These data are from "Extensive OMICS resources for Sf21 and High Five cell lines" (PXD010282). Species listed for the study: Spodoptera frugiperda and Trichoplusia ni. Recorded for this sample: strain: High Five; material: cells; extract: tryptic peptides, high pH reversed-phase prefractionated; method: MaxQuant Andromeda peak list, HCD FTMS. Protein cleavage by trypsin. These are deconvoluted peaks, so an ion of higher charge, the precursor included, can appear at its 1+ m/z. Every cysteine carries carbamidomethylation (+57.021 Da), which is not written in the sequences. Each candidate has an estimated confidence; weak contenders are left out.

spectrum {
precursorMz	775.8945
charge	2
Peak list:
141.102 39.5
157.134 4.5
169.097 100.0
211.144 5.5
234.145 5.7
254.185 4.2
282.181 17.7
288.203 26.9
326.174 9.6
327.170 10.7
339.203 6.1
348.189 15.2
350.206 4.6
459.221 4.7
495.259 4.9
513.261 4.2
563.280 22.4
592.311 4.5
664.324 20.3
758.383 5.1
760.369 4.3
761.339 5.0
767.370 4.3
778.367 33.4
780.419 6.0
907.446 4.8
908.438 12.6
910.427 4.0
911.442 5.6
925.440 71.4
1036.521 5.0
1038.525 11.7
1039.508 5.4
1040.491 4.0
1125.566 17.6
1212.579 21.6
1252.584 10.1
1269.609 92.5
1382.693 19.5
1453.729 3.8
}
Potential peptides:
  PAIGSSIFNTSQNSK (99%)
PTMs: none
Share of listed intensity explained: 80%
Cleavages seen: 12 of 14
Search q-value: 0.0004
Protein's organism: Trichoplusia ni
Measured neutral mass: 1549.774 Da
Order taken from the database: S11-Q12, S14-K15
Peak labels: 141.102 [a2]; 169.097 [b2]; 234.145 [y2]; 254.185 [a3]; 282.181 [b3]; 339.203 [b4]; 348.189 [y3]; 459.221 [y4-17]; 495.259 [b6-18]; 563.280 [y5]; 664.324 [y6]; 761.339 [y7-17]; 778.367 [y7]; 925.440 [y8]; 1038.525 [y9]; 1125.566 [y10]; 1212.579 [y11]; 1252.584 [y12-17]; 1269.609 [y12]; 1382.693 [y13]; 1453.729 [y14]